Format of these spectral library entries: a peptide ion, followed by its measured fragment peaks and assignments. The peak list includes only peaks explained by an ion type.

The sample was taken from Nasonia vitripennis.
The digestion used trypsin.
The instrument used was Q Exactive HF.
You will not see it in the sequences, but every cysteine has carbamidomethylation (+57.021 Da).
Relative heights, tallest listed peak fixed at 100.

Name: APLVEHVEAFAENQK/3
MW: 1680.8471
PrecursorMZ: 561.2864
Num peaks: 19
120.08 79 F immonium
129.10 100 y1-H2O
130.09 37 y1-NH3
141.10 25 a2
147.11 47 y1
169.10 19 b2
258.14 27 y2-NH3
366.18 10 internal VEH
389.22 13 y3
438.23 10 b8^2
537.61 12 y14^3
576.31 15 internal PLVEH
586.79 13 y10^2
589.29 18 y5
736.36 17 y6
757.39 19 y13^2
807.40 21 y7
936.44 19 y8
1035.50 9 y9
Assignment confidence: 0.90

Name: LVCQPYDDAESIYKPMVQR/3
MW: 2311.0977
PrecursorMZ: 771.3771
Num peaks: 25
175.12 11 y1
185.16 38 a2
201.12 11 internal SI
213.16 21 b2
289.10 38 internal CQ
373.19 15 b3
376.15 7 internal PYD
491.18 7 internal PYDD
630.34 47 y5
661.35 6 y11^2
691.25 7 internal PYDDAE
718.86 6 y12^2
719.36 7 y12^2 13C
758.44 13 y6
776.38 12 y13^2
906.43 100 y15^2
921.50 25 y7
961.47 13 y16-H2O^2
961.95 23 y16-NH3^2
1034.57 6 y8
1050.48 11 y17^2
1121.60 16 y9
1250.64 6 y10
1436.72 5 y12
1811.85 6 y15
Assignment confidence: 0.99

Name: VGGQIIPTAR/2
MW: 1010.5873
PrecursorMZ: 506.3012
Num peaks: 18
70.07 46 P immonium
72.08 57 V immonium
86.10 100 L/I immonium
101.07 12 Q immonium
129.10 71 a2
157.10 14 b2
175.12 8 y1
243.11 17 internal GGQ
299.17 7 internal GQI
342.18 19 b4
356.19 11 internal GGQI
390.74 7 y7-H2O^2
427.27 6 a5
444.26 84 y4
455.26 10 b5
557.34 54 y5
670.42 42 y6
912.52 14 y9
Assignment confidence: 0.99

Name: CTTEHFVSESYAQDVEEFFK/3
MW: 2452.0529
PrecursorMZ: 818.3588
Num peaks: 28
200.10 17 internal AQ
201.12 14 internal VE-CO
217.08 16 internal SE
223.11 31 internal SY-CO
229.12 14 internal VE
244.09 16 internal QD
251.10 17 internal SY
294.18 27 y2
441.25 31 y3
512.24 15 y8-H2O^2
570.29 29 y4
580.74 19 b10-H2O^2
629.23 22 b5
699.33 37 y5
776.30 38 b6
798.40 48 y6
875.37 65 b7
895.42 14 y7-H2O
913.43 100 y7
962.41 24 b8
1023.48 14 y8-H2O
1024.47 56 y8-NH3
1041.49 48 y8
1091.44 22 b9
1112.52 72 y9
1160.47 58 b10-H2O
1178.47 38 b10
1275.59 17 y10
Assignment confidence: 0.99

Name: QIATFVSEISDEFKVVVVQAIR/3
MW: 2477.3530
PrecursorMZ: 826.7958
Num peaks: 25
175.12 22 y1
214.15 67 a2
242.15 24 b2
288.20 23 y2
299.17 16 internal VQA
313.19 14 b3
397.21 20 b4-NH3
544.28 13 b5-NH3
586.37 20 y5
685.45 30 y6
745.41 14 y13^2
784.51 53 y7
801.96 17 y14^2
820.78 32 prec-H2O^3
866.48 21 y15^2
883.58 55 y8
910.00 79 y16^2
910.50 100 y16^2 13C
959.54 60 y17^2
1011.67 20 y9
1033.07 44 y18^2
1083.59 34 y19^2
1119.11 53 y20^2
1158.72 14 y10
1489.84 33 y13
Assignment confidence: 0.99